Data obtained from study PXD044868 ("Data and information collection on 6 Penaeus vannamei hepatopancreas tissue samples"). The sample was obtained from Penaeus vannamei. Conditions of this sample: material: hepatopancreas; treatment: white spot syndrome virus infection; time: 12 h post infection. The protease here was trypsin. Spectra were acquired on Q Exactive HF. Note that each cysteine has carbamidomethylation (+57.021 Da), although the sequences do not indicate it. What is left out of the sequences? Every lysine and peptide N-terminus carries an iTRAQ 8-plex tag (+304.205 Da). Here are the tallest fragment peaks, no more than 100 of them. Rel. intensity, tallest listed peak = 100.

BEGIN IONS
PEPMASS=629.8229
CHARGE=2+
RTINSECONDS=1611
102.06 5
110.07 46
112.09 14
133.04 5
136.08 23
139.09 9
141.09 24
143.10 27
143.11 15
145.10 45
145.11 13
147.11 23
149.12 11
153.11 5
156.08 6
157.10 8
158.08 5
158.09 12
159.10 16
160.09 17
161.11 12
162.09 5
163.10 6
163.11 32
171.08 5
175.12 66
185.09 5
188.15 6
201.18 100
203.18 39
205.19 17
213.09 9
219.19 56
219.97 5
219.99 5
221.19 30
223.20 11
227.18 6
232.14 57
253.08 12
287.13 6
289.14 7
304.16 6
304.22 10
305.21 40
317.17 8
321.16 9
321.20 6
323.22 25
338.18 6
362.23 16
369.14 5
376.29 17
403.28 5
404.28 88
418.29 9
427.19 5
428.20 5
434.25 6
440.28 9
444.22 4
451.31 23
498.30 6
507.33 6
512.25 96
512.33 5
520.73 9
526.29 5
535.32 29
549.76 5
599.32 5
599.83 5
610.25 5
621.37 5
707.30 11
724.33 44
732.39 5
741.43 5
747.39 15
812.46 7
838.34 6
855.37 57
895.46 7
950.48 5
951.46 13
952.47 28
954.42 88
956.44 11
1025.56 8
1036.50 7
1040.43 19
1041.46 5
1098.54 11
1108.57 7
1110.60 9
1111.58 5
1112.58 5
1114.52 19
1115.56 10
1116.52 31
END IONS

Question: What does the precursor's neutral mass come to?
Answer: The neutral mass is 1257.631 Da, from (m/z − 1.00728) × 2.

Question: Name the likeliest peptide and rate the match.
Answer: {"VMPDSSYR": "99%"}

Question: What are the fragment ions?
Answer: 112.09 = imm. R-NH3; 136.08 = imm. Y; 158.09 = y1-NH3+; 175.12 = y1+; 321.16 = y2-NH3+; 338.18 = y2+; 376.29 = a1+; 404.28 = b1+; 507.33 = a2+; 512.25 = y4+; 535.32 = b2+; 610.25 = y5-NH3+; 707.30 = y6-NH3+; 724.33 = y6+; 747.39 = b4+; 838.34 = y7-NH3+; 855.37 = y7+

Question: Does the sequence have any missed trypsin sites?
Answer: The peptide contains none.

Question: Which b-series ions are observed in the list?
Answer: b1, b2 and b4.

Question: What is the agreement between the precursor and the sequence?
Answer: That is an error of -1.4 ppm, since the calculated m/z is 629.8238.

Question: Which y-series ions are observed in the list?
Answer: y1, y2, y4, y6 and y7.